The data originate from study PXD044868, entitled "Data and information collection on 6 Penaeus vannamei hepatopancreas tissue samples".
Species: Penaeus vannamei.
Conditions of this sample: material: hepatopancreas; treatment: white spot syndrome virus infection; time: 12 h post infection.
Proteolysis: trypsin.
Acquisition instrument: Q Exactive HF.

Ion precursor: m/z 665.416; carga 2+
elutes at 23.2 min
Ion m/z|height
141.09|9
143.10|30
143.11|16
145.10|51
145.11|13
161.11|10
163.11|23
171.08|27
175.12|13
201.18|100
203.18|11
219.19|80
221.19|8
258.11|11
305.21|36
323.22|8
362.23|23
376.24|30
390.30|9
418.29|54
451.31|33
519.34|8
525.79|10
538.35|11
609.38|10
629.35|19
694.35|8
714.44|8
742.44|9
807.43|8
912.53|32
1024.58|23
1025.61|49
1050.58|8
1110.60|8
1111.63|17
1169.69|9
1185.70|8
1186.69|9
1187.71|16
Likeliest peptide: (+304.21)-ITTTASK(+304.21)
Confidence: 0.98
Modified residues: an iTRAQ 8-plex tag on the N-terminus and an iTRAQ 8-plex tag on K7; Chemical formula: C44[13C]14H104N14[15N]2O18; Calculated monoisotopic mass: 1328.8125 Da; Bonds covered: 5 of 6; Protein match: Transportin-1 (C7M84_005641, A0A423THF9); Position in protein: 170-176; Species: Penaeus vannamei
Fragment assignments: y(1) = 451.31, y(2) = 538.35, y(3) = 609.38, y(6) = 912.53, b(1) = 418.29, b(2) = 519.34, a(1) = 390.30, tag ion = 305.21